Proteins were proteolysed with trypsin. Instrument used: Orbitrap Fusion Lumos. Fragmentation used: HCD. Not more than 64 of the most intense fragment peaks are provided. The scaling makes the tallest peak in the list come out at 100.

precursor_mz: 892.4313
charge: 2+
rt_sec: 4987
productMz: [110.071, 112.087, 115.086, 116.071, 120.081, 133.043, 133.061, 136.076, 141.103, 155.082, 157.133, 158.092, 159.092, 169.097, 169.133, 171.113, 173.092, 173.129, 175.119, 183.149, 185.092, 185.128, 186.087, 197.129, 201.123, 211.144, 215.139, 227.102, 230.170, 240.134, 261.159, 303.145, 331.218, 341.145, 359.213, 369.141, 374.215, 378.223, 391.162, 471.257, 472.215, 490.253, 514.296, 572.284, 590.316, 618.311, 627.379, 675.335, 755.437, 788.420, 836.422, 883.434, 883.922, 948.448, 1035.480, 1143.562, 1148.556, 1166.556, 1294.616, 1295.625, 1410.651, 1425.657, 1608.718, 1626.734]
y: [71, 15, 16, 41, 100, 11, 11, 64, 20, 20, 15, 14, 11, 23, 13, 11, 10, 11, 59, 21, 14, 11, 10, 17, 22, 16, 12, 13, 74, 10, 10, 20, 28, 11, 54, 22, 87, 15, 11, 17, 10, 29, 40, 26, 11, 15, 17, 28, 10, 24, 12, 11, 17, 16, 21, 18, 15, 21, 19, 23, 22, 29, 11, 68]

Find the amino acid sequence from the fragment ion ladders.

Precursor at m/z 892.4313 and 2+, hence neutral mass 1782.848 Da.

y series from the C-terminal end, starting value H2O + H+ (19.018):
y1 175.119: +156.101 = R
y3 374.215: +199.096 = possibly A + Q (order not shown)
y? 836.422: +462.207 = a gap of unknown composition
y? 1166.556: +330.134 = a gap of unknown composition
y? 1294.616: +128.060 = Q
y? 1425.657: +131.041 = M
Last y ion to whole peptide (MH+): 358.20 = E with the terminal +229.16

b-ion series, N-terminus onward, starting at 1.007 (a proton):
b1 359.213: +358.206 = E with the terminal +229.16
b2 490.253: +131.040 = M
b3 618.311: +128.058 = Q
b4 675.335: +57.024 = G
b5 788.420: +113.085 = L/I
b6 948.448: +160.028 = C(+57.02)
b7 1035.480: +87.032 = S
b8 1148.556: +113.076 = L/I
b9 1295.625: +147.069 = F
b10 1410.651: +115.026 = D
Last b ion to whole peptide (MH+, less water): 355.19 = a gap of unknown composition

Partial sequence: (+229.16)-EMQGLC(+57.02)SLFD[199.096 Da]R. L = Leu or Ile.

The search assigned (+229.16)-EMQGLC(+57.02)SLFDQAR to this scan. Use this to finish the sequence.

QA accounts for the 199.096 gap (calc. 199.096).
Total: 1782.860 Da calculated, 1782.848 Da from the precursor.

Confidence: 90%
Annotated peaks: y1 at 175.119; y3 at 374.215; y7 at 836.422; y10 at 1166.556; y11 at 1294.616; y12 at 1425.657; b1 at 359.213; b2 at 490.253; b3 at 618.311; b4 at 675.335; b5 at 788.420; b6 at 948.448; b7 at 1035.480; b8 at 1148.556; b9 at 1295.625; b10 at 1410.651; y1-NH3 at 158.092; y4-NH3 at 472.215; a1 at 331.218; a3 at 590.316; p-H2O²⁺ at 883.434; p-NH3²⁺ at 883.922; internal GL at 171.113; internal SL-CO at 173.129; internal QG at 186.087; internal SL at 201.123; internal LF at 261.159; internal FDQ at 391.162; imm(R-NH3) at 112.087; imm(F) at 120.081; imm(C(cam)) at 133.043; tag ion at 230.170